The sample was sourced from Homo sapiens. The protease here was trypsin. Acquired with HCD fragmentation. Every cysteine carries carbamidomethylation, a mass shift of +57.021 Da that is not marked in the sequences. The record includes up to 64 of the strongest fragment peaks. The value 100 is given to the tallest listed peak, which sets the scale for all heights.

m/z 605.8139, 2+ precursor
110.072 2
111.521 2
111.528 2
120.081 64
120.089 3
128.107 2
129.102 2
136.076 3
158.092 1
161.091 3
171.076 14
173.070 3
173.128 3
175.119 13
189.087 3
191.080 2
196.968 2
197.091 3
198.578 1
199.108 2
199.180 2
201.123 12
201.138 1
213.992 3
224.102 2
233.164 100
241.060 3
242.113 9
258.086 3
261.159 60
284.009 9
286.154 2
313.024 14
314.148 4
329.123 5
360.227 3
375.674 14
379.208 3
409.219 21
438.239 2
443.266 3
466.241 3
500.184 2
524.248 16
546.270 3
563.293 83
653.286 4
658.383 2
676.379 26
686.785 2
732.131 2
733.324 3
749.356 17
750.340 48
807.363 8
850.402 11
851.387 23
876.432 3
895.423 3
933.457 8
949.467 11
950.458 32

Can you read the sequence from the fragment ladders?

From precursor m/z 605.8139 and charge 2+, the neutral mass comes to 1209.613 Da.

Reading the y ions from the C-terminus, with water plus a proton (19.018) as the start:
y1 175.119: +156.101 = R
y3 409.219: +234.100 = a gap consistent with A + Y, or F + S, or H + P
y4 524.248: +115.029 = D
y5 653.286: +129.038 = tentatively E
y6 750.340: +97.054 = P
y7 851.387: +101.047 = T
y8 950.458: +99.071 = V
The gap from the last y ion to the whole peptide (MH+) is 260.16, which corresponds to a gap consistent with F + L/I

b ladder, read from the N-terminal end, beginning with a proton (1.007):
b2 261.159: +260.152 = a gap consistent with F + L/I
b3 360.227: +99.068 = V

Result: (260.152 Da)VTP(129.038 Da)D(234.100 Da)R, incomplete where a mass is shown.

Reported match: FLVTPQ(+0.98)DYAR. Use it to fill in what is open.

260.152 = FL (calculated 260.152)
129.038 = Q(+0.98) (calculated 129.043)
234.100 = YA (calculated 234.100)
Total: 1209.603 Da calculated, 1209.613 Da from the precursor.

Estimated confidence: 0.90
Peaks accounted for: a2 = 233.164 | imm. F = 120.081 | b2 = 261.159 | y6 = 750.340 | y8 = 950.458 | y7 = 851.387 | y3 = 409.219 | y4 = 524.248 | y6^2 = 375.674 | y1 = 175.119 | int. VT = 201.123 | y5 = 653.286 | int. VT-28 = 173.128 | b3 = 360.227 | imm. Y = 136.076 | b4-18 = 443.266 | int. TP = 199.108 | y1-17 = 158.092